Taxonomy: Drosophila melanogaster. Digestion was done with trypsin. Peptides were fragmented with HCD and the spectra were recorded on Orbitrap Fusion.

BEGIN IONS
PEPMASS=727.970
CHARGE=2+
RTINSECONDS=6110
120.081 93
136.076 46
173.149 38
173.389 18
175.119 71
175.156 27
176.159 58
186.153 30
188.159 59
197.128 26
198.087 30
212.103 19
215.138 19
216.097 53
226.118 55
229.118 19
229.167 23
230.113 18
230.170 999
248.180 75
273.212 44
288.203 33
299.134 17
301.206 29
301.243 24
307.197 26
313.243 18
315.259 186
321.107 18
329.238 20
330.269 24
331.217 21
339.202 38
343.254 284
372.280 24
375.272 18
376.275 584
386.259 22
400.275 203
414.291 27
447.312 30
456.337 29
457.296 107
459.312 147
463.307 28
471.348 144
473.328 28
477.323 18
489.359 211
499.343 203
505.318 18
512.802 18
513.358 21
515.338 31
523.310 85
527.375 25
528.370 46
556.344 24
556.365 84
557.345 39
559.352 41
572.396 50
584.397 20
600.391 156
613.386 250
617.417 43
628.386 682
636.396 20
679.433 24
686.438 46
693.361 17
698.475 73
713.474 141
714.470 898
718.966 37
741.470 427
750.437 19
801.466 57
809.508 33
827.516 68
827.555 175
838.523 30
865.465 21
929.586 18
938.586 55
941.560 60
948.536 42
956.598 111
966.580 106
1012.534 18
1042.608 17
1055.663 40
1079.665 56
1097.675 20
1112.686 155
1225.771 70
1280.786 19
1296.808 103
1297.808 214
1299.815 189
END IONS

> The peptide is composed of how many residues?
9 residues in total.

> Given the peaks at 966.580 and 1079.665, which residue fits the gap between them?
The match is leucine or isoleucine (L/I): gap 113.085, residue mass 113.084.

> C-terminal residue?
K = lysine.

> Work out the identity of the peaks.
y1 at 376.275, y2 at 489.359, y3 at 617.417, y4 at 714.470, y5 at 827.555, y6 at 956.598, y7 at 1055.663, y8 at 1112.686, b1 at 343.254, b2 at 400.275, b3 at 499.343, b4 at 628.386, b5 at 741.470, b6 at 838.523, b7 at 966.580, b8 at 1079.665, y3-17 at 600.391, y6-18 at 938.586, a1 at 315.259, a2 at 372.280, a3 at 471.348, a5 at 713.474, precursor-18^2 at 718.966, internal PQ at 226.118, internal VE at 229.118, internal LPQ at 339.202, cleaved tag at 230.170

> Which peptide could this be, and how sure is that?
(tmt)-LGVELPQLK(tmt)
Probability: 99%